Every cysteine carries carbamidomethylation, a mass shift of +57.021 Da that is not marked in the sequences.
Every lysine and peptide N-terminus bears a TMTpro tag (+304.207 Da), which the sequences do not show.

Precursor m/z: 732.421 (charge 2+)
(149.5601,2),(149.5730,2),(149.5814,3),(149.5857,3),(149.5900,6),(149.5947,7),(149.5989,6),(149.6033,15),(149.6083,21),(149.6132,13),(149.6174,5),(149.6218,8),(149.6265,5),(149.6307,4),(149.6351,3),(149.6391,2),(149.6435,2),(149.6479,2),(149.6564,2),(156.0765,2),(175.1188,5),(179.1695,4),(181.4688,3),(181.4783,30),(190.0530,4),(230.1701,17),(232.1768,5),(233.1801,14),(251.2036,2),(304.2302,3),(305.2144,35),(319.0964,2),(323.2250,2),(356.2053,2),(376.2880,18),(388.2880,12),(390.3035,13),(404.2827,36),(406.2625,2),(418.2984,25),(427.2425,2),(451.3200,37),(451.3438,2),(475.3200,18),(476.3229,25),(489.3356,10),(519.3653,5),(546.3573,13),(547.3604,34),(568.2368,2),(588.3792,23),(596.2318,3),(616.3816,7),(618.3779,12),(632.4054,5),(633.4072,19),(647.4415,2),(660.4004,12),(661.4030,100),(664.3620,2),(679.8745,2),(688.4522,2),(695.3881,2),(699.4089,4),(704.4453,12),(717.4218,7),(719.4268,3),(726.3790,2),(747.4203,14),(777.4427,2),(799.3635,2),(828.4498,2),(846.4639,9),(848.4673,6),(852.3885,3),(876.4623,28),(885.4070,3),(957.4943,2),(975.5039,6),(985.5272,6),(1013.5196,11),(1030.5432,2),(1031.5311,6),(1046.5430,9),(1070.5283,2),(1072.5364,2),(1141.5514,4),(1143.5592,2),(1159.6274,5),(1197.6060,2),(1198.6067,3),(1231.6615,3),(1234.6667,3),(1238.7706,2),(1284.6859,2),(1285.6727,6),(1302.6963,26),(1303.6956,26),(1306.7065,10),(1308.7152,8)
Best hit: LAEEEHK, 99%
Monoisotopic mass: 1462.8277 Da; Intensity explained: 28%; Cleavages seen: 6 of 6; Protein match: Peptidyl-prolyl cis-trans isomerase FKBP4 (Fkbp4, P30416); Position in protein: 418-424; Species: Mus musculus
Labelled peaks: 305.21 intact tag, 390.30 a1+, 418.30 b1+, 451.32 y1+, 489.34 b2+, 588.38 y2+, 618.38 b3+, 699.41 y3-H2O+, 717.42 y3+, 719.43 a4+, 747.42 b4+, 828.45 y4-H2O+, 846.46 y4+, 848.47 a5+, 876.46 b5+, 957.49 y5-H2O+, 975.50 y5+, 985.53 a6+, 1013.52 b6+, 1046.54 y6+

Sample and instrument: Species in the dataset: Homo sapiens and Mus musculus. The sample: run type: fraction series; material: hippocampus; tmt channels: wild type and Crbn knockout mice (4 each); fraction: 14. Digestion enzyme: trypsin. Instrument: Orbitrap Eclipse (fragmentation by HCD).